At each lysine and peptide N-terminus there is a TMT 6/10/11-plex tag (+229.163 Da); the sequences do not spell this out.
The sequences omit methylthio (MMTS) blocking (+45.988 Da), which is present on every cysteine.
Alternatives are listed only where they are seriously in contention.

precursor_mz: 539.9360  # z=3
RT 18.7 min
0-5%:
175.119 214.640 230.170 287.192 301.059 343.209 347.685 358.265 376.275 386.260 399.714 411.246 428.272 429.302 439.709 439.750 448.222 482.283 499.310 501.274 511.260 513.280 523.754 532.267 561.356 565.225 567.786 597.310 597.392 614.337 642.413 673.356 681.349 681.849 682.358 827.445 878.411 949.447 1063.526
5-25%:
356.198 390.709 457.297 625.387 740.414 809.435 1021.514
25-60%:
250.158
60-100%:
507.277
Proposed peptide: GVAPADS(ph)PDAPRR, 99%
Modified residues: phosphorylation on S7
Molecular formula: C62[13C]4H110N20[15N]O24P
Monoisotopic mass: 1616.7875 Da
Precursor error: -0.8 ppm
Protein match: Ankyrin repeat and IBR domain-containing protein 1 (Ankib1, Q6ZPS6)
Protein's organism: Mus musculus
Observed mass: 1616.786 Da
Order not fixed by the main ion series: P4-A5, P11-R12
Identified fragments: 175.119 y1 | 214.640 y3++ | 230.170 whole tag | 250.158 y4++ | 287.192 b1 | 347.685 y6-NH3++ | 356.198 y6++ | 358.265 a2 | 386.260 b2 | 390.709 y7-H3PO4++ | 411.246 y3-NH3 | 428.272 y3 | 429.302 a3 | 448.222 y8-H3PO4++ | 457.297 b3 | 482.283 y4-NH3 | 499.310 y4 | 507.277 parent-H3PO4+++ | 532.267 y10-H3PO4++ | 567.786 y11-H3PO4++ | 597.310 y5-NH3 | 597.392 a5 | 614.337 y5 | 625.387 b5 | 673.356 b12-H3PO4++ | 740.414 b6 | 809.435 b7-H3PO4 | 1021.514 b9-H3PO4 | 1063.526 y10-H3PO4

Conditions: Sampled organism(s): Mus musculus. Experimental condition: strain: C57BL/6J; material: quadriceps muscle; extract: TiO2 phosphopeptide enrichment (acetyl-lysine flow-through); sex: female; mixed groups: young, aged, aged + Corylin, pooled reference. The peptides result from digestion with trypsin. Data were collected on Orbitrap Fusion Lumos.